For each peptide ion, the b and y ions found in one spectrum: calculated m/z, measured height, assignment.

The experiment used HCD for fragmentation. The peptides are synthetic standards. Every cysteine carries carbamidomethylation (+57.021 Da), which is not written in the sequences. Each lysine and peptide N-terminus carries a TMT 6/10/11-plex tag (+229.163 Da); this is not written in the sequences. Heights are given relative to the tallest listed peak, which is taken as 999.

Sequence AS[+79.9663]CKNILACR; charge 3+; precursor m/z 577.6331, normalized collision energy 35
"175.119","899" (y1)
"301.207","320" (b1)
"335.150","130" (y2)
"406.187","240" (y3)
"468.206","100" (b2)
"493.251","150" (b4++)
"519.271","350" (y4)
"550.272","410" (b5++)
"552.331","290" (y7++)
"606.814","340" (b6++)
"632.355","999" (y5)
"663.356","190" (b7++)
"698.875","170" (b8++)
"746.398","220" (y6)
"778.890","140" (b9++)

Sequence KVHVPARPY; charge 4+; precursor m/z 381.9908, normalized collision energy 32
"275.190","30" (b3+++)
"279.134","70" (y2)
"294.218","160" (b1++)
"302.166","170" (y5++)
"343.752","480" (b2++)
"412.281","999" (b3++)
"435.235","30" (y3)
"461.816","30" (b4++)
"506.272","240" (y4)
"587.428","60" (b1)
"603.325","849" (y5)
"686.497","50" (b2)
"702.393","20" (y6)

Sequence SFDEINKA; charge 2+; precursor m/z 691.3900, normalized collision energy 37
"317.202","320" (b1)
"447.313","190" (y2)
"464.271","160" (b2)
"561.356","430" (y3)
"579.298","999" (b3)
"646.866","160" (b7++)
"674.440","290" (y4)
"708.340","749" (b4)
"803.482","519" (y5)
"821.424","370" (b5)
"918.509","220" (y6)
"935.467","290" (b6)
"1065.578","280" (y7)

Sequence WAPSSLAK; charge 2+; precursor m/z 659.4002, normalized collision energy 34
"376.276","340" (y1)
"416.250","849" (b1)
"447.313","240" (y2)
"451.779","30" (y7++)
"487.287","969" (b2)
"560.397","90" (y3)
"584.339","20" (b3)
"647.429","100" (y4)
"671.371","50" (b4)
"734.461","90" (y5)
"758.403","70" (b5)
"831.514","999" (y6)
"871.488","60" (b6)
"902.551","400" (y7)
"942.525","60" (b7)

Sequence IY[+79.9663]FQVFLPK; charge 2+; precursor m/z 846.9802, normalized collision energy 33
"343.254","150" (b1)
"376.276","70" (y1)
"473.328","999" (y2)
"586.284","80" (b2)
"586.413","160" (y3)
"733.352","50" (b3)
"733.481","150" (y4)
"832.549","70" (y5)
"861.411","140" (b4)
"960.479","130" (b5)
"1107.548","150" (b6)
"1220.632","240" (b7)
"1350.706","30" (y8)

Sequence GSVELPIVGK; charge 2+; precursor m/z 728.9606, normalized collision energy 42
"287.192","110" (b1)
"374.224","310" (b2)
"376.276","140" (y1)
"433.297","410" (y2)
"473.292","250" (b3)
"532.366","270" (y3)
"602.335","999" (b4)
"645.450","50" (y4)
"715.419","370" (b5)
"742.502","440" (y5)
"812.472","80" (b6)
"855.586","60" (y6)
"925.556","80" (b7)
"984.629","20" (y7)
"1024.624","30" (b8)

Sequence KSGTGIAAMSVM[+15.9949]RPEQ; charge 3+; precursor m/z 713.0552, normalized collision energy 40
"147.076","100" (y1)
"276.119","30" (y2)
"294.218","60" (b1++)
"337.734","50" (b2++)
"366.244","90" (b3++)
"373.172","310" (y3)
"416.768","230" (b4++)
"445.279","999" (b5++)
"501.821","729" (b6++)
"529.273","90" (y4)
"537.340","999" (b7++)
"572.858","869" (b8++)
"587.428","60" (b1)
"638.378","220" (b9++)
"674.460","20" (b2)
"676.308","20" (y5)
"681.894","230" (b10++)
"731.429","30" (b11++)
"775.377","10" (y6)
"832.529","30" (b4)
"862.409","30" (y7)
"889.551","140" (b5)
"993.449","10" (y8)
"1144.709","50" (b8)
"1275.750","20" (b9)

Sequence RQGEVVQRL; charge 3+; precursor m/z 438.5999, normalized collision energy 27
"350.701","666" (b4++)
"400.235","333" (b5++)
"416.262","333" (y3)
"449.769","666" (b6++)
"513.798","666" (b7++)
"515.330","999" (y4)
"614.398","333" (y5)

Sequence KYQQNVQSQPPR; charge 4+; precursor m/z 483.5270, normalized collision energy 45
"175.119","539" (y1)
"185.116","40" (y3++)
"272.172","160" (y2)
"369.224","380" (y3)
"375.749","999" (b2++)
"439.779","390" (b3++)
"497.283","100" (y4)
"503.808","240" (b4++)
"560.829","280" (b5++)
"584.315","320" (y5)
"712.374","230" (y6)
"811.442","70" (y7)

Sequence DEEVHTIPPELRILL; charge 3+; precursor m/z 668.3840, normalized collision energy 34
"132.102","10" (y1)
"345.197","60" (b1)
"420.208","639" (b5++)
"427.279","110" (y7++)
"470.732","599" (b6++)
"474.240","50" (b2)
"475.805","410" (y8++)
"514.371","20" (y4)
"527.274","30" (b7++)
"575.801","10" (b8++)
"603.282","360" (b3)
"627.455","160" (y5)
"702.351","639" (b4)
"756.498","50" (y6)
"839.410","70" (b5)
"853.551","290" (y7)
"940.457","70" (b6)
"950.603","999" (y8)
"1053.541","20" (b7)
"1063.687","80" (y9)
"1164.735","70" (y10)

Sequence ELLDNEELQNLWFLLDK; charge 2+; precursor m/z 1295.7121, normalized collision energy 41
"359.213","999" (b1)
"376.276","729" (y1)
"472.297","599" (b2)
"491.303","210" (y2)
"585.381","290" (b3)
"604.387","180" (y3)
"700.408","729" (b4)
"717.471","150" (y4)
"814.451","250" (b5)
"864.539","120" (y5)
"943.493","310" (b6)
"1050.619","70" (y6)
"1072.536","450" (b7)
"1163.703","20" (y7)
"1185.620","140" (b8)
"1277.745","20" (y8)
"1313.679","80" (b9)
"1427.722","70" (b10)
"1540.806","10" (b11)

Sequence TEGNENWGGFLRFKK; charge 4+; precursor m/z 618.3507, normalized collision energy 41
"331.218","180" (b1)
"346.239","10" (y4+++)
"367.270","40" (y2++)
"376.276","220" (y1)
"383.934","10" (y5+++)
"432.957","20" (y6+++)
"440.805","140" (y3++)
"451.964","30" (y7+++)
"460.260","300" (b2)
"470.971","70" (y8+++)
"517.282","320" (b3)
"518.855","40" (y4++)
"532.997","160" (y9+++)
"571.012","70" (y10+++)
"575.397","60" (y5++)
"631.325","649" (b4)
"648.931","30" (y6++)
"652.040","20" (y12+++)
"671.047","40" (y13+++)
"677.442","190" (y7++)
"705.953","999" (y8++)
"714.062","30" (y14+++)
"733.534","40" (y2)
"760.367","480" (b5)
"798.993","350" (y9++)
"856.014","200" (y10++)
"874.410","430" (b6)
"880.602","60" (y3)
"920.535","60" (y11++)
"977.557","30" (y12++)
"1006.068","90" (y13++)
"1174.533","20" (b9)

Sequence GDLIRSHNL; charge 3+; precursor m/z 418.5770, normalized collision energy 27
"132.102","40" (y1)
"246.145","70" (y2)
"370.214","30" (y6++)
"392.748","40" (b5++)
"402.219","170" (b2)
"426.756","60" (y7++)
"436.264","60" (b6++)
"504.793","999" (b7++)
"515.303","60" (b3)
"561.815","260" (b8++)
"626.337","30" (y5)
"739.421","10" (y6)